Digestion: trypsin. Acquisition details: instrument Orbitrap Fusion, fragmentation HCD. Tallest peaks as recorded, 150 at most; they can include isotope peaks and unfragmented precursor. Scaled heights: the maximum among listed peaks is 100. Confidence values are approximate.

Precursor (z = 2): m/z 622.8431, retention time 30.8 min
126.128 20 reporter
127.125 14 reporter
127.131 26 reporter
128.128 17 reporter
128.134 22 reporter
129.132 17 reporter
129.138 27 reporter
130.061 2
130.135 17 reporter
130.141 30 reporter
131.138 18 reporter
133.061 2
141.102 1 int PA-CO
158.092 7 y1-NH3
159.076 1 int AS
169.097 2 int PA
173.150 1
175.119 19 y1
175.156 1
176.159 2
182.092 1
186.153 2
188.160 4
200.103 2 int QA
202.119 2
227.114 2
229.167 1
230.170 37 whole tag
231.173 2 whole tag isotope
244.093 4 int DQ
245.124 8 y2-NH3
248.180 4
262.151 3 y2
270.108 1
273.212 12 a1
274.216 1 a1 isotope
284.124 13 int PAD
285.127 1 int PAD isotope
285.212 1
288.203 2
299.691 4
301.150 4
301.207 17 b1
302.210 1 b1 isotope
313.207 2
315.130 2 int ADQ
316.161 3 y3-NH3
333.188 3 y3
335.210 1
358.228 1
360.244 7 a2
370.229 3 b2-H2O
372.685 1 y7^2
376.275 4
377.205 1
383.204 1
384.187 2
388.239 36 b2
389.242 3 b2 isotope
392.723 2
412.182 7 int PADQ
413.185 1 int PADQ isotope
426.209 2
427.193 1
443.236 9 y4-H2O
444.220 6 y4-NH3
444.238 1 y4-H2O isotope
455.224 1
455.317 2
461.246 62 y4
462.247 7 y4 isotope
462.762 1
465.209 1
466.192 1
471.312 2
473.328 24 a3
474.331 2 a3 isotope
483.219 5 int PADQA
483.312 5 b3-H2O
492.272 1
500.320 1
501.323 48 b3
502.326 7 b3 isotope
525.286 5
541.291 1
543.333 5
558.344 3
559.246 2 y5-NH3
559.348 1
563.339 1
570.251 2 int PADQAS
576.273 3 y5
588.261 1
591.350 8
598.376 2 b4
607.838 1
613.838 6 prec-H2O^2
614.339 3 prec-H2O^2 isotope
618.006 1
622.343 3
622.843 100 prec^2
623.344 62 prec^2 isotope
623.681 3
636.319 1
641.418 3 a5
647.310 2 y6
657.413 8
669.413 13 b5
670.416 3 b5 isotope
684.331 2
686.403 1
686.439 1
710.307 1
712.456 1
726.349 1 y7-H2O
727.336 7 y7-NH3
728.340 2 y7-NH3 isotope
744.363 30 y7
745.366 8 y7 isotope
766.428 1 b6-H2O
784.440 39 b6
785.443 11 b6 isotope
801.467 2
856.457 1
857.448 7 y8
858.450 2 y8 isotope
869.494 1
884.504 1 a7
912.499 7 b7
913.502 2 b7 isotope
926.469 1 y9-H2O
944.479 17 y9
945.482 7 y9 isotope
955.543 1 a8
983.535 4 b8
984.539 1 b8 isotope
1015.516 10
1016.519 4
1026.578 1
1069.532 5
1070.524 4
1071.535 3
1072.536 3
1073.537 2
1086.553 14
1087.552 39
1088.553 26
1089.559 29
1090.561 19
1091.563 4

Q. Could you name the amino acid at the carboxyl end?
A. It is arginine (R).

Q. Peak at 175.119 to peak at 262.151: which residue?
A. A gap of 87.032 fits serine (S), residue mass 87.032.

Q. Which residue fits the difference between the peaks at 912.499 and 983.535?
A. The spacing comes out at 71.036. That corresponds to alanine (A), residue mass 71.037.

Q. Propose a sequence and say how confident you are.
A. (+229.16)-ASLPADQASR [99%]

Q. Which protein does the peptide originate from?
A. RH17287p (Dmel\CG9360, Q9VYU9), residues 48 to 57.